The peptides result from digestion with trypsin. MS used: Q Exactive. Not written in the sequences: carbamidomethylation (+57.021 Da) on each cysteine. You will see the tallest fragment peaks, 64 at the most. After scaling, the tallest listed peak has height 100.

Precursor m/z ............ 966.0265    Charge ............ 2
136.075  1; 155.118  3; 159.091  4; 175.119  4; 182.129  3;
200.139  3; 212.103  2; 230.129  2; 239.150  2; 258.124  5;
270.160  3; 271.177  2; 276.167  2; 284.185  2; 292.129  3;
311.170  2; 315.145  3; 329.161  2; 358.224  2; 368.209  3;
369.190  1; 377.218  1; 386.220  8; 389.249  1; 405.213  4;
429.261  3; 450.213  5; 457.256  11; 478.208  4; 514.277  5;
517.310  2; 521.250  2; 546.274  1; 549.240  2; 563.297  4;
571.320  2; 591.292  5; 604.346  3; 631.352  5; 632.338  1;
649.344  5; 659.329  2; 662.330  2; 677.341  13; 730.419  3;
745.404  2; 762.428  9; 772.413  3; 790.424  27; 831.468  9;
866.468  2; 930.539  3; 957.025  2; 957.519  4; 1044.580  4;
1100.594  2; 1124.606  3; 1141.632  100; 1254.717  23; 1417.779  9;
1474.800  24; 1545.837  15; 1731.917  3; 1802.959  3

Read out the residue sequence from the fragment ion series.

Given a precursor m/z of 966.0265 and a charge of 2+, the neutral mass equals 1930.038 Da.

y ladder from the C-terminus, baseline water + proton = 19.018:
y1 175.119: +156.101 = R
y2 276.167: +101.048 = T
y3 389.249: +113.082 = L/I
y 517.310: +128.061 = possibly Q, or A + G (order not shown)
y 631.352: +114.042 = N
y 730.419: +99.067 = V
y 831.468: +101.049 = T
y 930.539: +99.071 = V
y 1044.580: +114.041 = N
y 1141.632: +97.052 = P
y 1254.717: +113.085 = L/I
y 1417.779: +163.062 = Y
y 1474.800: +57.021 = G
y 1545.837: +71.037 = A
y 1731.917: +186.080 = W
y 1802.959: +71.042 = A
From the final y ion to the full peptide (MH+): 128.09 = K

b ions: N-terminus first, starting mass one proton (1.007):
b2 200.139: +199.132 = possibly A + K (order not shown)
b3 386.220: +186.081 = W
b4 457.256: +71.036 = A
b5 514.277: +57.021 = G
b6 677.341: +163.064 = Y
b7 790.424: +113.083 = L/I
b 1100.594: +310.170 = an unread stretch

From these steps alone: KAWAGYLPNVTVN(128.061 Da)LTR. L is written for L/I.

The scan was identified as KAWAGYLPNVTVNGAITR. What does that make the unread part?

GA weighs 128.059, for the gap of 128.061.
Calculated mass 1930.042 Da; observed 1930.038 Da.

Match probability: 99%
What each peak is:
175.119 y1
276.167 y2
389.249 y3
517.310 y5
631.352 y6
730.419 y7
831.468 y8
930.539 y9
1044.580 y10
1141.632 y11
571.320 y11^2
1254.717 y12
1417.779 y13
1474.800 y14
1545.837 y15
1731.917 y16
866.468 y16^2
1802.959 y17
200.139 b2
386.220 b3
457.256 b4
514.277 b5
677.341 b6
790.424 b7
1100.594 b10
1124.606 y11-NH3
182.129 b2-H2O
368.209 b3-H2O
369.190 b3-NH3
659.329 b6-H2O
772.413 b7-H2O
358.224 a3
429.261 a4
649.344 a6
762.428 a7
957.025 prec-H2O^2
957.519 prec-NH3^2
212.103 PN internal
230.129 AW-CO internal
258.124 AW internal
292.129 AGY internal
311.170 PNV internal
315.145 WAG internal
329.161 AWA internal
405.213 AGYL internal
478.208 WAGY internal
136.075 Imm-Y
159.091 Imm-W